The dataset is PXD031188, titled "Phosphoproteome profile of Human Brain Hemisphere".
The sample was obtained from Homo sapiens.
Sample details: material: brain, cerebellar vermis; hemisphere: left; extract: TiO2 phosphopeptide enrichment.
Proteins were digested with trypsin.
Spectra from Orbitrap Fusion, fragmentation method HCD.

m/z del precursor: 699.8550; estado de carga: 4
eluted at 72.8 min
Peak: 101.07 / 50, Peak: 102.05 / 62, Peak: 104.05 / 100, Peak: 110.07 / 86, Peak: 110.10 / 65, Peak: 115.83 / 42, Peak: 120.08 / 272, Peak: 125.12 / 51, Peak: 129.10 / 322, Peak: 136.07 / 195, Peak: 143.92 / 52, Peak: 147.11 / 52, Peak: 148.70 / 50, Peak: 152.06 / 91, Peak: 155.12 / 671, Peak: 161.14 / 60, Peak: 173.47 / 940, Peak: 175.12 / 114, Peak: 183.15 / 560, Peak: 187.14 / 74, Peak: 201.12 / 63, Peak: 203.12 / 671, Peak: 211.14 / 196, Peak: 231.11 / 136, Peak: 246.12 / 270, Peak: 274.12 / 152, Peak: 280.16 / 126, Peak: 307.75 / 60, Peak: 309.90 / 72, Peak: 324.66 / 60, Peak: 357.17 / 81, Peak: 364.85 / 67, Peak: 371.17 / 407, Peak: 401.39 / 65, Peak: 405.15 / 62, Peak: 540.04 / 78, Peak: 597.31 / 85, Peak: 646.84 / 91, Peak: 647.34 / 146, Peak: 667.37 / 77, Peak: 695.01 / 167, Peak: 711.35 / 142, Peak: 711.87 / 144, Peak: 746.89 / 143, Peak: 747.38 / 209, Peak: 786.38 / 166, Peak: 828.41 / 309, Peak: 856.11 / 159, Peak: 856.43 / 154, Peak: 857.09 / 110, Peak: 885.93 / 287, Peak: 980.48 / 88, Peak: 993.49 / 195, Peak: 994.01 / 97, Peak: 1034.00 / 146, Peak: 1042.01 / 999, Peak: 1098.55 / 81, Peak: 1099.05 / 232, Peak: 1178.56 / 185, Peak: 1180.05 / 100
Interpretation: VMPIC[+57.0215]LPSKDYAEVGRVGYVSGWGR
Confidence: 0.99
PTMs: carbamidomethylation on C5
Molecular formula: C125H194N34O35S2
Calculated mass: 2795.3887 Da
Intensity explained: 45%
Backbone bonds with an ion: 13 of 24
Observed mass: 2795.391 Da
Identified fragments: y1 +R 175.12 | y9 980.48 | y11++ +GR 597.31 | y12++ +V 646.84 | y13++ +E 711.35 | y14++ +A 746.89 | y15++ +Y 828.41 | y16++ +D 885.93 | y18++ +SK 993.49 | y19++ +P 1042.01 | y19+++ 695.01 | y20++ +L 1098.55 | y21++ +C[+57.0215] 1178.56 | y23+++ +PI 856.11 | b2 +VM 231.11 | a2 203.12 | internal AEVG 357.17 | internal PIC[+57.0215] 371.17 | imm(E) 102.05 | imm(M) 104.05 | imm(Y) 136.07 | y14++ iso1 747.38